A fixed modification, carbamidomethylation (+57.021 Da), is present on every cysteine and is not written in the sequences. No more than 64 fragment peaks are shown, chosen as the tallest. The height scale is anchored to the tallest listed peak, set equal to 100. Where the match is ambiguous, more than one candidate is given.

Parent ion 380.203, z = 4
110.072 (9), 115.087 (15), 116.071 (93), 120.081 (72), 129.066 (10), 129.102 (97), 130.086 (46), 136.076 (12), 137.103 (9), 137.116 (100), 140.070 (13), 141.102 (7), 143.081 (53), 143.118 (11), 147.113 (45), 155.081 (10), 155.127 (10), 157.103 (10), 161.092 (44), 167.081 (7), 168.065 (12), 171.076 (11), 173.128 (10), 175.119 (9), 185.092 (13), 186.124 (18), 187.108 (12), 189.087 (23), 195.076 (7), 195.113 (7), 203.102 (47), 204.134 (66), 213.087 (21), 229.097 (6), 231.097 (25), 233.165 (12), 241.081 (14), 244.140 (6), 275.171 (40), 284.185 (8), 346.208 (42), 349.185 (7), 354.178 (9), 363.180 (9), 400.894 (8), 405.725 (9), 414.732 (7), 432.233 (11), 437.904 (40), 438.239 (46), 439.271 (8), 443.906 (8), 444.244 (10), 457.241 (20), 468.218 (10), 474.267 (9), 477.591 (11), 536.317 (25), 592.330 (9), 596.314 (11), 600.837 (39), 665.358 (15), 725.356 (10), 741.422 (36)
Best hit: STEEARKELQAAGK
How sure: 0.99
Molecular formula: C62H108N20O24
Theoretical neutral mass: 1516.7845 Da
Cleavages seen: 9 of 13
Source protein: Glucose-6-phosphate isomerase (GPI, P06744)
Order taken from the database: A5-L9
Ion assignments:
ion	m/z
y1-H2O+	129.10
y1-NH3+	130.09
y1+	147.11
a2+	161.09
b2-H2O+	171.08
y2-H2O+	186.12
y2-NH3+	187.11
b2+	189.09
y2+	204.13
y3+	275.17
y4+	346.21
y11+++	400.89
y12+++	443.91
y12+++ isotope	444.24
y5-NH3+	457.24
y5+	474.27
y13+++	477.59
y10++	536.32
y11-NH3++	592.33
y11++	600.84
y12++	665.36

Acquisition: Sample source (organism): Homo sapiens. Proteolysis was carried out with trypsin. For these spectra the fragmentation method was HCD.